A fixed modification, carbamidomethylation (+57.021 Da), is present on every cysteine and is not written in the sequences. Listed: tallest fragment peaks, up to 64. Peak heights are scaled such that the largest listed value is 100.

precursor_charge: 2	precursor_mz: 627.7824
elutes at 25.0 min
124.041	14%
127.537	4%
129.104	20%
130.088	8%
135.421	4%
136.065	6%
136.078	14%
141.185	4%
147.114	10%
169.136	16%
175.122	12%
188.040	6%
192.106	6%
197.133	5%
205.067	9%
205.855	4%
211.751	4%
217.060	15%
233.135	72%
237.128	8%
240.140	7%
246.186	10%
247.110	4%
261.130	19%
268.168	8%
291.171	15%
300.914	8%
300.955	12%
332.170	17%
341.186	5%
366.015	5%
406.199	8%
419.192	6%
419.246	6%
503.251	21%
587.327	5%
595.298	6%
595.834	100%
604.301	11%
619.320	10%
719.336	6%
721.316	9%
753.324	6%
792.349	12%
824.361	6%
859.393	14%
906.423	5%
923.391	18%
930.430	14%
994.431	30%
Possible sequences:
  M[Oxidation]IAGM[Oxidation]DTPDSGK (confidence 0.99)
Formula: C49H83N13O21S2
Monoisotopic mass: 1253.5268 Da
Intensity explained: 46%
Cleavages seen: 8 of 11
Species: Brochothrix thermosphacta
Order not shown by the fragments: M1-I2, G4-M5, S10-G11
What each peak is: y1 147.114, y3 291.171, y4 406.199, y5 503.251, y6 604.301, y7 719.336, y9 923.391, y10 994.431, b2 261.130, b3 332.170, y1-18 129.104, y1-17 130.088, y9-64 859.393, y10-64 930.430, b2-64 197.133, b3-64 268.168, a2 233.135

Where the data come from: Protein cleavage by trypsin. Fragmentation by HCD; spectra measured on Q Exactive HF-X.